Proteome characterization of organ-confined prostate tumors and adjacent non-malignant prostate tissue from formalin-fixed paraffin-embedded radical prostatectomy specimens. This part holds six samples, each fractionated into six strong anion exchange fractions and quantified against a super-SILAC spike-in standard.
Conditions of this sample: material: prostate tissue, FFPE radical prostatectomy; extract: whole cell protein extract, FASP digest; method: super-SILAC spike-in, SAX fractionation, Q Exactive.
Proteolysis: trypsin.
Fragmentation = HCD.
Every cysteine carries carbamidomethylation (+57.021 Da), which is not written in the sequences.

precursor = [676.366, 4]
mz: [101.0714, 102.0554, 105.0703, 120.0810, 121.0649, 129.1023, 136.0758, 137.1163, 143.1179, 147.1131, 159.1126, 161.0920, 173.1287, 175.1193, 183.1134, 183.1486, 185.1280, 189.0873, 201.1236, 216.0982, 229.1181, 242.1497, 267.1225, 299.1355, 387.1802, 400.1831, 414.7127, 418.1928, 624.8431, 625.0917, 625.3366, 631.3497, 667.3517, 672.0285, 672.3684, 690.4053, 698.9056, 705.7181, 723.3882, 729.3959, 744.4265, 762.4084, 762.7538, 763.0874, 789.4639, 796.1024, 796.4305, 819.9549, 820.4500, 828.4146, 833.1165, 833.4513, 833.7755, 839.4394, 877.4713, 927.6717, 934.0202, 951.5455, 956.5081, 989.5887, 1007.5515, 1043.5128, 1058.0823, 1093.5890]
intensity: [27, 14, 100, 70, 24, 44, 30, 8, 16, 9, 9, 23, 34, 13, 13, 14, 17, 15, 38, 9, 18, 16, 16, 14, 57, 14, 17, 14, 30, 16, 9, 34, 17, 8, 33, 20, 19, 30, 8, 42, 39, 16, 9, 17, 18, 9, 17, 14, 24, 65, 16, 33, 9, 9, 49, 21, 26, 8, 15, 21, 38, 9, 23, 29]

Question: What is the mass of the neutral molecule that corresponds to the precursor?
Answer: 2701.435 Da, where the mass equals 4 times (m/z − 1.00728).

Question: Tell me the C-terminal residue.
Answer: R, that is, arginine.

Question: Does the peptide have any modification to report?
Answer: None.

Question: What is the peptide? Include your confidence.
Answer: TSQTVATFLDELAQKLKPLGEQER - 0.99

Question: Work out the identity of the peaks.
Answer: 101.0714: Q immonium | 102.0554: E immonium | 120.0810: F immonium | 161.0920: a2 | 175.1193: y1 | 189.0873: b2 | 299.1355: b3-H2O | 400.1831: b4-H2O | 414.7127: y7++ | 418.1928: b4 | 672.0285: y17+++ | 698.9056: y12++ | 705.7181: y18+++ | 729.3959: y19+++ | 762.4084: y20+++ | 796.1024: y21+++ | 796.4305: y21+++ M+1 | 819.9549: y14++ | 820.4500: y14++ M+1 | 828.4146: y7 | 877.4713: y15++ | 934.0202: y16++ | 956.5081: y8 | 1007.5515: y17++ | 1058.0823: y18++ | 1093.5890: y19++

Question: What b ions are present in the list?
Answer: b2 and b4.

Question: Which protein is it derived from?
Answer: Thimet oligopeptidase (THOP1, P52888), residues 287 to 310.